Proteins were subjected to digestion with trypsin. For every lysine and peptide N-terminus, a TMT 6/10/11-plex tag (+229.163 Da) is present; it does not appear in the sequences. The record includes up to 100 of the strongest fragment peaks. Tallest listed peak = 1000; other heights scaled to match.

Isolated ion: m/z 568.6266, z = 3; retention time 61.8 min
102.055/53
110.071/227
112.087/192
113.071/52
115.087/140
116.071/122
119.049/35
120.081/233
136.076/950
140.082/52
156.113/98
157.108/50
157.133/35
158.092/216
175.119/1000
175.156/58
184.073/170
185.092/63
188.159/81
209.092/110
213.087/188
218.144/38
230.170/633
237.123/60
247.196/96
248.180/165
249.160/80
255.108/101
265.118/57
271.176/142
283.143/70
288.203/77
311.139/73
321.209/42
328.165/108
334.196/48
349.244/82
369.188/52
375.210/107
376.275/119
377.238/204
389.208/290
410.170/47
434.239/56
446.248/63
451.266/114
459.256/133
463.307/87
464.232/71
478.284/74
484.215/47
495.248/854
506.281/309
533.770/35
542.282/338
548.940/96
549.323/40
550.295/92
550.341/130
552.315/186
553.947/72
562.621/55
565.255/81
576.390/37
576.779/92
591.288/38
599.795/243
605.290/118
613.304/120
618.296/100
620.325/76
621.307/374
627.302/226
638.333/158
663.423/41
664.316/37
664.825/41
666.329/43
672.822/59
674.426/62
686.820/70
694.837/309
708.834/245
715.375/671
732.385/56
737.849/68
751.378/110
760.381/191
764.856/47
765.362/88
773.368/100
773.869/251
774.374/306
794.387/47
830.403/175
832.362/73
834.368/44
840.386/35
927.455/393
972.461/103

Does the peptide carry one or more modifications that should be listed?
No modifications to list.

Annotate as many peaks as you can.
102.055: imm E, 112.087: imm R-17, 120.081: imm F, 136.076: imm Y, 157.108: y1-18, 158.092: y1-17, 175.119: y1, 185.092: internal PD-28, 213.087: internal PD, 230.170: intact tag, 237.123: internal YT-28, 265.118: internal YT, 271.176: y2-17, 288.203: y2, 349.244: a1, 369.188: internal DRP, 377.238: b1, 389.208: b4(2+), 434.239: y3-17, 451.266: y3, 464.232: y7(2+), 478.284: a2, 484.215: internal DRPD, 495.248: b6(2+), 506.281: b2, 533.770: y8-17(2+), 542.282: y8(2+), 552.315: y4, 562.621: precursor-18(3+), 576.779: b7(2+), 591.288: y9-17(2+), 599.795: y9(2+), 618.296: b8-18(2+), 621.307: b3, 627.302: b8(2+), 664.316: y10(2+), 708.834: b9(2+), 715.375: y5, 760.381: b4-17, 830.403: y6, 927.455: y7, 972.461: b6-17

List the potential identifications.
FEDRPDYTYLR, probability 0.99

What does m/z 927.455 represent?
You are looking at y7 at m/z 927.455, which corresponds to the last 7 residues (PDYTYLR), charge 1+.